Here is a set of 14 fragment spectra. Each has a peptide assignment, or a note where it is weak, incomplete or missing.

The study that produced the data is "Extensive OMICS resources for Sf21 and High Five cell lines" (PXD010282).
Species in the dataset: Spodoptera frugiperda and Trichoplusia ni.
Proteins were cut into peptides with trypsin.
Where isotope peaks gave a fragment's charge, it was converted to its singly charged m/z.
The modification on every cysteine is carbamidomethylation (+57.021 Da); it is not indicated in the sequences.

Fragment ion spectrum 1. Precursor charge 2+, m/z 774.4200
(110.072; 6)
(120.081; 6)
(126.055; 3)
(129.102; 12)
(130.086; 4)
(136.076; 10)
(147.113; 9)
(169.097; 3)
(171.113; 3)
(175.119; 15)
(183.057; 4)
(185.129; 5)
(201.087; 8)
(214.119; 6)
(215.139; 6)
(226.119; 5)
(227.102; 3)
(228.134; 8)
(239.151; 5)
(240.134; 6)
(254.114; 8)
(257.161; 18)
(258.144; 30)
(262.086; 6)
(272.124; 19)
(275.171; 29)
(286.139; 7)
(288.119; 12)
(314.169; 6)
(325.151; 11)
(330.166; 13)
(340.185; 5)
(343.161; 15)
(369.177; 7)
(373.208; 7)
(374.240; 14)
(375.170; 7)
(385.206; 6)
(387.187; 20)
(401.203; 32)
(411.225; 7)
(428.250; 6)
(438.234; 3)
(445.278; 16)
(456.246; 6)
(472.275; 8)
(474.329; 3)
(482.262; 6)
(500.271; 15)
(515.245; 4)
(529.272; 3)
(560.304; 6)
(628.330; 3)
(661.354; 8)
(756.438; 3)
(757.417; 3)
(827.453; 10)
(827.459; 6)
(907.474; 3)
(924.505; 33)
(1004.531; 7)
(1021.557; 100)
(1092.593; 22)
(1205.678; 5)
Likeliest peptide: EAAALAPPPHASFLR
Conf.: 0.99
Theoretical neutral mass: 1546.8256 Da
Share of listed intensity explained: 43%
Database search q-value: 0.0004
Residues the ladder does not order: E1-A2, P9-L14
Fragment annotation: 110.072 imm H; 120.081 imm F; 169.097 internal-AP; 175.119 y1; 185.129 internal-AL; 201.087 b2; 214.119 internal-AAA; 254.114 b3-H2O; 272.124 b3; 325.151 b4-H2O; 343.161 b4; 428.250 a5; 438.234 b5-H2O; 456.246 b5; 827.453 y7; 907.474 y8-NH3; 924.505 y8; 1004.531 y9-NH3; 1021.557 y9; 1092.593 y10; 1205.678 y11

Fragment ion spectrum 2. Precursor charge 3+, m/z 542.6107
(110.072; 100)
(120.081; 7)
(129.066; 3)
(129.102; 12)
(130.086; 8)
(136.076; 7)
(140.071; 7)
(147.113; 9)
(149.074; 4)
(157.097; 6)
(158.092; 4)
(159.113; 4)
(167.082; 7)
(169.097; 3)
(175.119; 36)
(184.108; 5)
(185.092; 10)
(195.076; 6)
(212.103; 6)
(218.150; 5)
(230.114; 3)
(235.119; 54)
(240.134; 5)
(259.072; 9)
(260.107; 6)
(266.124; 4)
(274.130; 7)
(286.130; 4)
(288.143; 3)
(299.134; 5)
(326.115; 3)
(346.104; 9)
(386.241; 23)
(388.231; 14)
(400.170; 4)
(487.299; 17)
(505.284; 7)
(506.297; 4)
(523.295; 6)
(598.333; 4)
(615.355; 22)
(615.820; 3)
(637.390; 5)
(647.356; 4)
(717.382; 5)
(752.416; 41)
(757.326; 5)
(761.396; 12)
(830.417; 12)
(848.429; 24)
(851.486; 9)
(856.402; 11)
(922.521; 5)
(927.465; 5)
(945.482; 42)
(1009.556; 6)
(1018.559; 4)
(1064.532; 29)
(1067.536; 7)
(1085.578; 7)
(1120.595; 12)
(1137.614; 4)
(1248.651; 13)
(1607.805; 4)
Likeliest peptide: QTMQQSAVHQVGGVR
Conf.: 0.99
Theoretical neutral mass: 1624.8104 Da
Share of listed intensity explained: 48%
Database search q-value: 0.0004
Residues the ladder does not order: Q1-T2, M3-Q4, G12-V14
Fragment annotation: 110.072 imm H; 129.102 internal-VG-CO; 157.097 internal-VG; 158.092 y1-NH3; 175.119 y1; 212.103 b2-H2O; 230.114 b2; 260.107 internal-MQ; 266.124 internal-HQ; 388.231 y4; 487.299 y5; 505.284 y10 2+; 598.333 y6-NH3; 615.355 y6; 752.416 y7; 757.326 b7-H2O; 851.486 y8; 856.402 b8-H2O; 922.521 y9; 1009.556 y10; 1120.595 y11-NH3; 1137.614 y11; 1248.651 y12-NH3

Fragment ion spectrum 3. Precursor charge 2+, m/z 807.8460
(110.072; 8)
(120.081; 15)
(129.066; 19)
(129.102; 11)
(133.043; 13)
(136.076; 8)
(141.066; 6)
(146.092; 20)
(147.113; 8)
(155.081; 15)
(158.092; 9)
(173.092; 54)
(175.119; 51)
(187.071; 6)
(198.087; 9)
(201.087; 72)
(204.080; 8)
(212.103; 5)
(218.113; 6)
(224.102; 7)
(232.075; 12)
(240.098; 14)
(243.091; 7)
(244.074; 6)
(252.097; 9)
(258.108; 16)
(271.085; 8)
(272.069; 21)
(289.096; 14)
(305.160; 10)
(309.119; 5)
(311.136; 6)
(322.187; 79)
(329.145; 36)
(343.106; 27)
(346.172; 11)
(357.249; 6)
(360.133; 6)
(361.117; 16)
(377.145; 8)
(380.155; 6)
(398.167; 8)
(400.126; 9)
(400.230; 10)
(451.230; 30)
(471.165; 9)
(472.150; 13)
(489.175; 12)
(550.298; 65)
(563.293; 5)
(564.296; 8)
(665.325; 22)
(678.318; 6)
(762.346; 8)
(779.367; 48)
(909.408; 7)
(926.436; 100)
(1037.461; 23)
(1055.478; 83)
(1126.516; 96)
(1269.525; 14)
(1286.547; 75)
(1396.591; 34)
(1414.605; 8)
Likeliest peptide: AEQCAEFNDVEFR
Conf.: 0.99
Theoretical neutral mass: 1613.6780 Da
Share of listed intensity explained: 81%
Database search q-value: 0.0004
Residues the ladder does not order: A1-E2
Fragment annotation: 120.081 imm F; 133.043 imm C(cam); 158.092 y1-NH3; 173.092 a2; 175.119 y1; 201.087 b2; 204.080 internal-CA-CO; 232.075 internal-CA; 240.098 internal-EQ-H2O; 258.108 internal-EQ; 289.096 internal-QC; 305.160 y2-NH3; 311.136 b3-H2O; 322.187 y2; 329.145 b3; 343.106 internal-CAE-H2O; 360.133 internal-QCA; 361.117 internal-CAE; 377.145 internal-FND; 451.230 y3; 471.165 b4-H2O; 472.150 b4-NH3; 489.175 b4; 550.298 y4; 665.325 y5; 762.346 y6-NH3; 779.367 y6; 909.408 y7-NH3; 926.436 y7; 1037.461 y8-H2O; 1055.478 y8; 1126.516 y9; 1269.525 y10-NH3; 1286.547 y10; 1396.591 y11-H2O; 1414.605 y11

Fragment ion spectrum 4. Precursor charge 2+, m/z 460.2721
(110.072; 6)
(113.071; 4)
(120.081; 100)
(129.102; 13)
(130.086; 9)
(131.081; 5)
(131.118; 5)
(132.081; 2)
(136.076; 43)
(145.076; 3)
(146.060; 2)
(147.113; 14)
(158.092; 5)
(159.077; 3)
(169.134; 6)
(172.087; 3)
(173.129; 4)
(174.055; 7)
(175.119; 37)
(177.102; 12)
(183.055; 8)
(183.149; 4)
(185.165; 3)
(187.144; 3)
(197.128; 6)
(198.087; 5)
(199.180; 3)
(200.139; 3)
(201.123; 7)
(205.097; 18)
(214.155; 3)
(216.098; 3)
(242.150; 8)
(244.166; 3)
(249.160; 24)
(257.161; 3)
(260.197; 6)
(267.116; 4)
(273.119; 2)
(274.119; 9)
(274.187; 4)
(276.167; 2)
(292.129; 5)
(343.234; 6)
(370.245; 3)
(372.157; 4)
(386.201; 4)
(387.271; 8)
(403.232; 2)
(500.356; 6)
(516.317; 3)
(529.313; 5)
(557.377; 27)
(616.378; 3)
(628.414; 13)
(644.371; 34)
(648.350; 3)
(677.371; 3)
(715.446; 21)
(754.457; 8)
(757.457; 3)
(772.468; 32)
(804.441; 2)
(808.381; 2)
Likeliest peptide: FGSAGLLVR
Conf.: 0.99
Theoretical neutral mass: 918.5287 Da
Share of listed intensity explained: 55%
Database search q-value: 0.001
Residues the ladder does not order: none
Fragment annotation: 120.081 imm F; 131.081 internal-SA-CO; 158.092 y1-NH3; 159.077 internal-SA; 175.119 y1; 177.102 a2; 198.087 internal-GSA-H2O; 205.097 b2; 216.098 internal-GSA; 242.150 internal-AGL; 257.161 y2-NH3; 273.119 internal-GSAG; 274.119 b3-H2O; 274.187 y2; 292.129 b3; 370.245 y3-NH3; 387.271 y3; 500.356 y4; 557.377 y5; 628.414 y6; 715.446 y7; 754.457 y8-H2O; 772.468 y8

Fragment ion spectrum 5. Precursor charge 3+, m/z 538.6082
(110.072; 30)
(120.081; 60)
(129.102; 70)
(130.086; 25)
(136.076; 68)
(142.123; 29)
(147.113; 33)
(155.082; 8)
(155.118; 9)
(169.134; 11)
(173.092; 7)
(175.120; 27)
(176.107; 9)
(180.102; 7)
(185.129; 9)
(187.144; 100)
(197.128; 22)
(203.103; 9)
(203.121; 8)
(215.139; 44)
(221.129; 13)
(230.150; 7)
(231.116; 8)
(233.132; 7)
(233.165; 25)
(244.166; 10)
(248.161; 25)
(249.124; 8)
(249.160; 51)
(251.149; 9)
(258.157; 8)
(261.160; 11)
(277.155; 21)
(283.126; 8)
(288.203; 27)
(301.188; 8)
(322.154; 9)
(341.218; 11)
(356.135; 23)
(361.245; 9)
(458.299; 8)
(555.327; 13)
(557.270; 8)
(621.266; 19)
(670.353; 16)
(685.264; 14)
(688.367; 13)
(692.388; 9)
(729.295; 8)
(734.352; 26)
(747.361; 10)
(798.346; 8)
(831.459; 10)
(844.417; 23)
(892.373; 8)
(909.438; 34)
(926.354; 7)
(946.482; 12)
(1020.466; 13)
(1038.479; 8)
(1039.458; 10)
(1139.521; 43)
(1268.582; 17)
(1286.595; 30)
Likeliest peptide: ITIFTEGCHGHLTK
Conf.: 0.50
Also possible: ITLFTEGCHGHLTK (0.50)
The sequence fits with Ile and with Leu.
Fragment annotation, taking the likeliest candidate: 110.072 imm H; 120.081 imm F; 129.102 y1-H2O; 130.086 y1-NH3; 147.113 y1; 187.144 a2; 197.128 b2-H2O; 215.139 b2; 221.129 internal-FT-CO; 230.150 y2-H2O; 233.165 internal-IF-CO; 248.161 y2; 249.124 internal-FT; 251.149 internal-HL; 261.160 internal-IF; 361.245 y3; 555.327 y5; 692.388 y6; 734.352 b13 2+; 909.438 y8; 1020.466 y9-H2O; 1038.479 y9; 1139.521 y10; 1268.582 y11-H2O; 1286.595 y11

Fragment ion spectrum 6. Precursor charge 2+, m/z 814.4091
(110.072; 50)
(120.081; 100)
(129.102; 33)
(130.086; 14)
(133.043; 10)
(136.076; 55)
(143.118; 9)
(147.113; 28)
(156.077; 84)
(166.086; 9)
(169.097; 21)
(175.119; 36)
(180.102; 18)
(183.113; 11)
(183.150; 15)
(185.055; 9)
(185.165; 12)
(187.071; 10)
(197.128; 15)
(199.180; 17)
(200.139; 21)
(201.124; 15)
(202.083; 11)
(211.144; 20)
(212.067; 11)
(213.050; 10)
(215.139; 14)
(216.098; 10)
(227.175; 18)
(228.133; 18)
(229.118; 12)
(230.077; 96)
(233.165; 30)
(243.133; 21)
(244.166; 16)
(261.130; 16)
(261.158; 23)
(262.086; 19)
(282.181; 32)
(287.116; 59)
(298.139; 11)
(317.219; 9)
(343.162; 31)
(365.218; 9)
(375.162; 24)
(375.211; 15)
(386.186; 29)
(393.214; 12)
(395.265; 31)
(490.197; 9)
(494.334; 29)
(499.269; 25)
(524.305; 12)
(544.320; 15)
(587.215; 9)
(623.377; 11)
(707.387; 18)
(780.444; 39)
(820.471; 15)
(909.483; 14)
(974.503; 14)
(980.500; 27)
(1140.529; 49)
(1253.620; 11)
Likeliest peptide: LFNLCCLYGNVVR
Conf.: 0.99
Theoretical neutral mass: 1626.8011 Da
Share of listed intensity explained: 26%
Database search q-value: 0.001
Residues the ladder does not order: L1-F2, G9-V12
Fragment annotation: 120.081 imm F; 133.043 imm C(cam); 136.076 imm Y; 175.119 y1; 233.165 a2; 261.158 b2; 544.320 y5; 707.387 y6; 820.471 y7; 980.500 y8; 1140.529 y9; 1253.620 y10

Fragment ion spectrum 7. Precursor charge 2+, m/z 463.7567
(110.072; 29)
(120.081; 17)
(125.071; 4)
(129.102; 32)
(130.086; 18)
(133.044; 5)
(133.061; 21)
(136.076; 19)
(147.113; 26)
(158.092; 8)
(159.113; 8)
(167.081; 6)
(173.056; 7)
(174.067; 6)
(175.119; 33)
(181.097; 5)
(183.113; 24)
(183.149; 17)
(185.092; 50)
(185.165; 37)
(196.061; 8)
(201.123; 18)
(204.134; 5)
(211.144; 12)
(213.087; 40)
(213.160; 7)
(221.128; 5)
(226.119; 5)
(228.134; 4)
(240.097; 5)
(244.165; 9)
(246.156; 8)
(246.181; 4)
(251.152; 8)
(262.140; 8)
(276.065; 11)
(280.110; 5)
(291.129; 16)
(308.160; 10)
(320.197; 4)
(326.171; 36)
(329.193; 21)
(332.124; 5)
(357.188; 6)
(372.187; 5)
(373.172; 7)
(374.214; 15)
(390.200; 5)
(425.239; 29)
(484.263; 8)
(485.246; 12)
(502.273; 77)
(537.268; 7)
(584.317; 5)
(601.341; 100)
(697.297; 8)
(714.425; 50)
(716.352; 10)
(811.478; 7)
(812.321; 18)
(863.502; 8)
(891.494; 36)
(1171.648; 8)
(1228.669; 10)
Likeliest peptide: DPLVQQAR
Conf.: 0.99
Theoretical neutral mass: 925.4981 Da
Share of listed intensity explained: 54%
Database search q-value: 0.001
Residues the ladder does not order: none
Fragment annotation: 158.092 y1-NH3; 175.119 y1; 183.149 internal-PL-CO; 185.092 a2; 185.165 internal-LV-CO; 211.144 internal-PL; 213.087 b2; 213.160 internal-LV; 228.134 internal-VQ; 246.156 y2; 308.160 b3-H2O; 326.171 b3; 357.188 y3-NH3; 374.214 y3; 425.239 b4; 484.263 y4-H2O; 485.246 y4-NH3; 502.273 y4; 584.317 y5-NH3; 601.341 y5; 714.425 y6; 811.478 y7

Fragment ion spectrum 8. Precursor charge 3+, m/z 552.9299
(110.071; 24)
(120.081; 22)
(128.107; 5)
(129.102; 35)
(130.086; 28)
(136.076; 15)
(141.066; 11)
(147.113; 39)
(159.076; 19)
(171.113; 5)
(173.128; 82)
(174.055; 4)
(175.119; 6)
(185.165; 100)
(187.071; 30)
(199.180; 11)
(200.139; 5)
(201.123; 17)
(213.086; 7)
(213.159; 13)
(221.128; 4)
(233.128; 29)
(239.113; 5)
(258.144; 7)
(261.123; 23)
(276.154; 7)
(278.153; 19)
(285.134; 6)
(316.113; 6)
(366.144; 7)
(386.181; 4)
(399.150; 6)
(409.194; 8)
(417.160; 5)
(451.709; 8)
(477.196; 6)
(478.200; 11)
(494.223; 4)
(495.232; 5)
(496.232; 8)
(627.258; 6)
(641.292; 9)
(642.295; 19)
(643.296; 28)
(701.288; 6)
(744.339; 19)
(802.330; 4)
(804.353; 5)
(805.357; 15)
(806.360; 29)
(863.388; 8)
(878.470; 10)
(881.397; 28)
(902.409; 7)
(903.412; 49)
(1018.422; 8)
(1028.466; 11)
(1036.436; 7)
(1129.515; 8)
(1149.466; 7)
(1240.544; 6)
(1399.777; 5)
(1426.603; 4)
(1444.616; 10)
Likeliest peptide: VIGEETFHTFSMMK
Conf.: 0.99
Theoretical neutral mass: 1655.7688 Da
Share of listed intensity explained: 54%
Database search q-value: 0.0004
Residues the ladder does not order: V1-I2, G3-E5, F10-S11
Fragment annotation: 110.071 imm H; 120.081 imm F; 129.102 y1-H2O; 130.086 y1-NH3; 147.113 y1; 159.076 internal-GE-CO; 171.113 internal-IG; 185.165 a2; 187.071 internal-GE; 213.159 b2; 239.113 internal-HT; 261.123 y2-NH3; 278.153 y2; 285.134 internal-FH; 316.113 internal-GEE; 366.144 internal-FSM; 386.181 internal-TFH; 409.194 y3; 417.160 internal-GEET; 643.296 y5; 744.339 y6; 863.388 y7-H2O; 881.397 y7; 1028.466 y8; 1129.515 y9; 1240.544 y10-H2O; 1426.603 y12-H2O; 1444.616 y12

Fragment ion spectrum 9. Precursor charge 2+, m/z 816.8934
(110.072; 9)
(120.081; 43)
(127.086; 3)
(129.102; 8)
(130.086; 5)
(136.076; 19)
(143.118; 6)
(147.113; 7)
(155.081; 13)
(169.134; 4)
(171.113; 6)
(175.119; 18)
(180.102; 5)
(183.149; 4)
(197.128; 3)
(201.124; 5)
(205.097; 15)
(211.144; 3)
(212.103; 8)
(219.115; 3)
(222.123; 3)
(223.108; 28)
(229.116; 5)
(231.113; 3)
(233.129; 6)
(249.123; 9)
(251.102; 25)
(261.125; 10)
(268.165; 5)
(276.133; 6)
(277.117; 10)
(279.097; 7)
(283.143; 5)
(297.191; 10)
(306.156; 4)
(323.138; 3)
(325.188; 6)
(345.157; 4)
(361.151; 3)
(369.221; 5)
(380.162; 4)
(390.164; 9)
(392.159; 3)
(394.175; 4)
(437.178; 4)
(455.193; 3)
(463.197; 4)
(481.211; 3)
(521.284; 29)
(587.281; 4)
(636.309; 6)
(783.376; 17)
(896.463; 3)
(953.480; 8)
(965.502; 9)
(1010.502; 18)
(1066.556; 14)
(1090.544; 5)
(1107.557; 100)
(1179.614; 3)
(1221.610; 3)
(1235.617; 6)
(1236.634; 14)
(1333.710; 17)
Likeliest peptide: SYFGAPGGIFDFQAR
Conf.: 0.99
Theoretical neutral mass: 1631.7732 Da
Share of listed intensity explained: 63%
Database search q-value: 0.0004
Residues the ladder does not order: S1-Y2, F12-A14
Fragment annotation: 120.081 imm F; 127.086 internal-PG-CO; 136.076 imm Y; 143.118 internal-GI-CO; 155.081 internal-PG; 171.113 internal-GI; 175.119 y1; 205.097 internal-FG; 212.103 internal-PGG; 223.108 a2; 251.102 b2; 276.133 internal-FQ; 325.188 internal-PGGI; 380.162 b3-H2O; 437.178 b4-H2O; 455.193 b4; 521.284 y4; 587.281 internal-PGGIFD; 636.309 y5; 783.376 y6; 896.463 y7; 953.480 y8; 1010.502 y9; 1107.557 y10; 1235.617 y12

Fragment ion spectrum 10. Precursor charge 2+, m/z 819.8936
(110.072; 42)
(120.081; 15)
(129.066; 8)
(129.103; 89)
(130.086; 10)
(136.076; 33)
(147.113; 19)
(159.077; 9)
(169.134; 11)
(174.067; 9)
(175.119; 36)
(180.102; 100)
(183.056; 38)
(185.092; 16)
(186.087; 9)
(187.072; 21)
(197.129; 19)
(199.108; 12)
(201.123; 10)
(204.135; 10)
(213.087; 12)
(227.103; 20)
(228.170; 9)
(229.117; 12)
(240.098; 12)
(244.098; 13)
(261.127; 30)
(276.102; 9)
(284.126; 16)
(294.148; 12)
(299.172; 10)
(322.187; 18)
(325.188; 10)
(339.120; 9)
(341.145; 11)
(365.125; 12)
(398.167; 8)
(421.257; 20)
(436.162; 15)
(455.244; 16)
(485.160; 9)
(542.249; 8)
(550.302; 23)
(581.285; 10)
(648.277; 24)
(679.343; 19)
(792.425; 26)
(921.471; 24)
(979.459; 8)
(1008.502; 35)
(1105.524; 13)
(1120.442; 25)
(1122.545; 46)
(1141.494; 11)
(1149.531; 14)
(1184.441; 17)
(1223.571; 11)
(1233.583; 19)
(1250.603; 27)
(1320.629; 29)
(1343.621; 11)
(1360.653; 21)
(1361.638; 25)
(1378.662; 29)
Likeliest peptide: LM[Oxidation]QQNSELEEVFR
Conf.: 0.99
Theoretical neutral mass: 1637.7719 Da
Share of listed intensity explained: 36%
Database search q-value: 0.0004
Residues the ladder does not order: L1-M2
Fragment annotation: 120.081 imm F; 175.119 y1; 197.129 b2-CH4SO; 261.127 b2; 322.187 y2; 325.188 b3-CH4SO; 421.257 y3; 550.302 y4; 679.343 y5; 792.425 y6; 921.471 y7; 1008.502 y8; 1105.524 y9-NH3; 1122.545 y9; 1233.583 y10-NH3; 1250.603 y10; 1360.653 y11-H2O; 1361.638 y11-NH3; 1378.662 y11

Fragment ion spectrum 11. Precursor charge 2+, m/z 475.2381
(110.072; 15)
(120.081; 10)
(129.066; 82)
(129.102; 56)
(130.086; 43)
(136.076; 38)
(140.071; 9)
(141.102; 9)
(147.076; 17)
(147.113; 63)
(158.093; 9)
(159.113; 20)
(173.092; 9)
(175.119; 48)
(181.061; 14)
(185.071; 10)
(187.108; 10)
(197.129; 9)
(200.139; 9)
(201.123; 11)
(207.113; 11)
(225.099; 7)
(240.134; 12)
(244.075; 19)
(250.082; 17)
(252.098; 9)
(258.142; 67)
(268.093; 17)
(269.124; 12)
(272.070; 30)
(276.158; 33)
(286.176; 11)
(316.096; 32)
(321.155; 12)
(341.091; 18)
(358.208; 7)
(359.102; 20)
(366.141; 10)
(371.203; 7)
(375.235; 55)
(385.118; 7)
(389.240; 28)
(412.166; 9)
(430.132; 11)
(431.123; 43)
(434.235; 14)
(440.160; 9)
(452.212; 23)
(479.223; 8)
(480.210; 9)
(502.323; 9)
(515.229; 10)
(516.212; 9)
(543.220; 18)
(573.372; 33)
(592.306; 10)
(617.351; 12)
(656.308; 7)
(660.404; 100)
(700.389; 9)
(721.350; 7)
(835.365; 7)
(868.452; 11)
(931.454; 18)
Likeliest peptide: QGM[Oxidation]DIIEK
Conf.: 0.99
Theoretical neutral mass: 948.4586 Da
Share of listed intensity explained: 34%
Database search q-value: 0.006
Residues the ladder does not order: Q1-M3
Fragment annotation: 129.102 y1-H2O; 130.086 y1-NH3; 147.113 y1; 158.093 a2; 258.142 y2-H2O; 269.124 b3-CH4SO; 276.158 y2; 316.096 b3-NH3; 389.240 y3; 431.123 b4-NH3; 502.323 y4; 543.220 b5-H2O; 617.351 y5; 656.308 b6-H2O; 700.389 y6-CH4SO

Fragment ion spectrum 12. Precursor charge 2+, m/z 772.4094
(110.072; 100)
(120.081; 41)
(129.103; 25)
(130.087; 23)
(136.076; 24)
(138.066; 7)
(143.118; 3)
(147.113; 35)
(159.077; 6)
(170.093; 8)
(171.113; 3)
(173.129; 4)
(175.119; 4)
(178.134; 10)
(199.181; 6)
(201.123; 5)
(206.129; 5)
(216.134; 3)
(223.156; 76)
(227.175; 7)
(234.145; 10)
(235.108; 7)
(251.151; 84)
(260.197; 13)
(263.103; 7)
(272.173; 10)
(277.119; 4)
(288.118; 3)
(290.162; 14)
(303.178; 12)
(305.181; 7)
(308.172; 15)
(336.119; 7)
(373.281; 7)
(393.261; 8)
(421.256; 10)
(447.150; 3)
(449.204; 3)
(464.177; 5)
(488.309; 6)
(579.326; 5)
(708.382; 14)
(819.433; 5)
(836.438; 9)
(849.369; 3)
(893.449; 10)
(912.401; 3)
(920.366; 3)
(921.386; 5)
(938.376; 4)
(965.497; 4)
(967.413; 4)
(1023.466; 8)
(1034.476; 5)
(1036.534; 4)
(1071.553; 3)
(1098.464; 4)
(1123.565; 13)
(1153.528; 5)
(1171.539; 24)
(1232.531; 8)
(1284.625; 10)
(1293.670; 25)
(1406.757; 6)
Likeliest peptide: HLGISAEQGYDLIK
Conf.: 0.99
Theoretical neutral mass: 1542.8042 Da
Share of listed intensity explained: 74%
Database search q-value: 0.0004
Residues the ladder does not order: E7-G9
Fragment annotation: 110.072 imm H; 129.103 y1-H2O; 130.087 y1-NH3; 136.076 imm Y; 143.118 internal-LG-CO; 147.113 y1; 159.077 internal-SA; 171.113 internal-LG; 173.129 internal-IS-CO; 199.181 internal-LI-CO; 201.123 internal-IS; 223.156 a2; 227.175 internal-LI; 251.151 b2; 260.197 y2; 288.118 internal-SAE; 290.162 b3-H2O; 308.172 b3; 336.119 internal-GYD; 373.281 y3; 393.261 a4; 421.256 b4; 449.204 internal-GYDL; 464.177 internal-QGYD; 488.309 y4; 579.326 b6; 819.433 y7-NH3; 893.449 b9; 965.497 y8; 1036.534 y9; 1123.565 y10; 1153.528 b11-H2O; 1171.539 b11; 1284.625 b12; 1293.670 y12; 1406.757 y13

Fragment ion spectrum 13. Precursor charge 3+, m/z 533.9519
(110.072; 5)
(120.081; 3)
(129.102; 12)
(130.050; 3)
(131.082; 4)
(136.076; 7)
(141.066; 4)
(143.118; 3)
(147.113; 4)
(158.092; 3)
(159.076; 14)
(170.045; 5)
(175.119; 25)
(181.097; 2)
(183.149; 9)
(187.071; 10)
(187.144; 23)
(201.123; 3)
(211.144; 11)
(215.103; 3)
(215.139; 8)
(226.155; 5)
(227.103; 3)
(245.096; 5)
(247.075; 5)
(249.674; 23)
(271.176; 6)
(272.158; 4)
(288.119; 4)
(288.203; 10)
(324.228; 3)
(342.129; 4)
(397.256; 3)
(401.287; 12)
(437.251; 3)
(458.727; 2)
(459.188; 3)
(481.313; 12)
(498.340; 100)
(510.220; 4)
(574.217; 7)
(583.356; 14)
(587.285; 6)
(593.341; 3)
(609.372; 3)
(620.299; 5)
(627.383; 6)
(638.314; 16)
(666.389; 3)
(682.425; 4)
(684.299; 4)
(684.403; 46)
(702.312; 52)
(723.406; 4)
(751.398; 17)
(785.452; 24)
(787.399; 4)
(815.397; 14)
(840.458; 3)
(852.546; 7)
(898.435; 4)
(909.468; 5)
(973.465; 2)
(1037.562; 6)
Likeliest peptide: KPM[Oxidation]VDDITGEPLIR
Conf.: 0.99
Theoretical neutral mass: 1598.8338 Da
Share of listed intensity explained: 82%
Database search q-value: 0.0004
Residues the ladder does not order: K1-P2, M3-D5
Fragment annotation: 131.082 internal-TG-CO; 141.066 internal-TG-H2O; 158.092 y1-NH3; 159.076 internal-TG; 175.119 y1; 183.149 internal-PL-CO; 187.071 internal-GE; 187.144 internal-IT-CO; 211.144 internal-PL; 215.103 internal-VD; 215.139 internal-IT; 226.155 b2; 227.103 internal-EP; 245.096 internal-PM[Oxidation]; 249.674 y4 2+; 271.176 y2-NH3; 272.158 internal-ITG; 288.119 internal-TGE; 288.203 y2; 324.228 internal-PLI; 401.287 y3; 458.727 b8 2+; 459.188 internal-PM[Oxidation]VD; 481.313 y4-NH3; 498.340 y4; 574.217 internal-PM[Oxidation]VDD; 587.285 b5; 609.372 y5-H2O; 627.383 y5; 638.314 b6-CH4SO; 666.389 y6-H2O; 684.299 b6-H2O; 684.403 y6; 702.312 b6; 751.398 b7-CH4SO; 785.452 y7; 787.399 a7; 815.397 b7; 898.435 b8-H2O; 909.468 b9-CH4SO; 973.465 b9

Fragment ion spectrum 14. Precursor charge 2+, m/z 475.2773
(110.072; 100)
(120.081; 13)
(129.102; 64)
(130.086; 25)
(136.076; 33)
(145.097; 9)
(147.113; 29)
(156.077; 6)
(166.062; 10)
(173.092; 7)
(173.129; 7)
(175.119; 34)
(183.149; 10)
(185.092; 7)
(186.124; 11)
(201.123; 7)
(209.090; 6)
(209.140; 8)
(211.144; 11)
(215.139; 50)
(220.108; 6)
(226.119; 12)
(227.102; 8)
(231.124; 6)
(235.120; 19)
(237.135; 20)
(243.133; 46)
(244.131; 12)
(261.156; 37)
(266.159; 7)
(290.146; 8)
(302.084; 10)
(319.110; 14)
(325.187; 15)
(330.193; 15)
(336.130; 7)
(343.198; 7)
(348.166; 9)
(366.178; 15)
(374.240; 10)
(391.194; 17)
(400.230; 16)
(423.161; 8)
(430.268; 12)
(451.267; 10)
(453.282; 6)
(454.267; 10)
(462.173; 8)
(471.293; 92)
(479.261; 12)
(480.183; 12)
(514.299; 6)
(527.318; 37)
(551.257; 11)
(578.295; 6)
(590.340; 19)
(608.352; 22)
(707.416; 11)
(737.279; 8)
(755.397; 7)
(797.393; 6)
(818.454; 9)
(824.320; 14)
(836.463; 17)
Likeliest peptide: IEVHPLNK
Conf.: 0.99
Theoretical neutral mass: 948.5393 Da
Share of listed intensity explained: 60%
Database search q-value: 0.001
Residues the ladder does not order: none
Fragment annotation: 110.072 imm H; 129.102 y1-H2O; 130.086 y1-NH3; 147.113 y1; 183.149 internal-PL-CO; 209.140 internal-VH-CO; 211.144 internal-PL; 215.139 a2; 235.120 internal-HP; 237.135 internal-VH; 243.133 b2; 244.131 y2-NH3; 261.156 y2; 325.187 internal-PLN; 348.166 internal-EVH-H2O; 366.178 internal-EVH; 374.240 y3; 451.267 a4; 453.282 y4-H2O; 454.267 y4-NH3; 471.293 y4; 479.261 b4; 608.352 y5; 707.416 y6; 818.454 y7-H2O; 836.463 y7